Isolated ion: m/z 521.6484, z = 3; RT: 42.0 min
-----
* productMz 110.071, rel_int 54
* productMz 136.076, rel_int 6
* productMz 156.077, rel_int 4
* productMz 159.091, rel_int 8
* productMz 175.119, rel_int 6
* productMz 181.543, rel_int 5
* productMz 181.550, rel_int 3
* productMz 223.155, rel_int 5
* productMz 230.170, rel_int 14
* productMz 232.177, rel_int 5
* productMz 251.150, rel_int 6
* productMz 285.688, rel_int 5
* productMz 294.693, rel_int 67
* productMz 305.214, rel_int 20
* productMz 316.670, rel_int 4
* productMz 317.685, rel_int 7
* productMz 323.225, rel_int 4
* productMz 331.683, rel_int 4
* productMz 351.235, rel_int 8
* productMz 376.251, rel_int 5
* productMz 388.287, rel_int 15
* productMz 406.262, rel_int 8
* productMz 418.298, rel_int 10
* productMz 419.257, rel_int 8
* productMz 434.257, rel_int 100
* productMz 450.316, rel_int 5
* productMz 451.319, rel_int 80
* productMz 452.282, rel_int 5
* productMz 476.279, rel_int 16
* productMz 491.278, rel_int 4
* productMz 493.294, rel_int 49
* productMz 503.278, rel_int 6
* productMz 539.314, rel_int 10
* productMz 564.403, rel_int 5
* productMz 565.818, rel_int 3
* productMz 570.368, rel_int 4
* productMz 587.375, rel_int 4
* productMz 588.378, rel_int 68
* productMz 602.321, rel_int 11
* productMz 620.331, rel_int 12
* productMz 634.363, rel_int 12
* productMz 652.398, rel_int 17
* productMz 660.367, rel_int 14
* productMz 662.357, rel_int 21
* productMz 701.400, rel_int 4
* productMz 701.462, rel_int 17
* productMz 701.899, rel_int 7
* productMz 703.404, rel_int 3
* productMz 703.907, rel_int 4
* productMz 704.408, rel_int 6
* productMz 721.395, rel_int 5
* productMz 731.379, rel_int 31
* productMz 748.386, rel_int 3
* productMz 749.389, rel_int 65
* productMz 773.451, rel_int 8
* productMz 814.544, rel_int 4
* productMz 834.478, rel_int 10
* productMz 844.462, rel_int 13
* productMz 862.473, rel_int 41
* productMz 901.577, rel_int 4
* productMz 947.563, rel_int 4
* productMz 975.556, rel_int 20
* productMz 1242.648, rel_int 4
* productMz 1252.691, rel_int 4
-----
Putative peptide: [TMTpro]-NGWSLLHK[TMTpro]
Match confidence: 0.99
Calculated mass: 1561.9226 Da
Intensity explained: 60%
Cleavages seen: 7 of 7
Protein match: Rabankyrin-5 (Ankfy1, Q810B6)
Protein positions: 288-295
Taxon: Mus musculus
Neutral mass: 1561.923 Da
Residues whose order the peaks leave open: none
Fragment annotation: 110.071 H immonium, 159.091 W immonium, 223.155 internal-LH-CO, 251.150 internal-LH, 294.693 y2++, 305.214 intact tag, 351.235 y3++, 419.257 b1, 451.319 y1, 476.279 b2, 570.368 y2-H2O, 588.378 y2, 634.363 a3, 662.357 b3, 701.462 y3, 721.395 a4, 731.379 b4-H2O, 749.389 b4, 814.544 y4, 834.478 a5, 844.462 b5-H2O, 862.473 b5, 901.577 y5, 947.563 a6, 975.556 b6

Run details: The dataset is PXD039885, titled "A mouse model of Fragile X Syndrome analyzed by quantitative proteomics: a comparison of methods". Species sampled: Mus musculus. Recorded for this sample: material: cerebellum; tmt mix: wild type and Fmr1 knockout. Digestion enzyme: trypsin. Fragment spectra were generated by HCD and measured on Orbitrap Eclipse.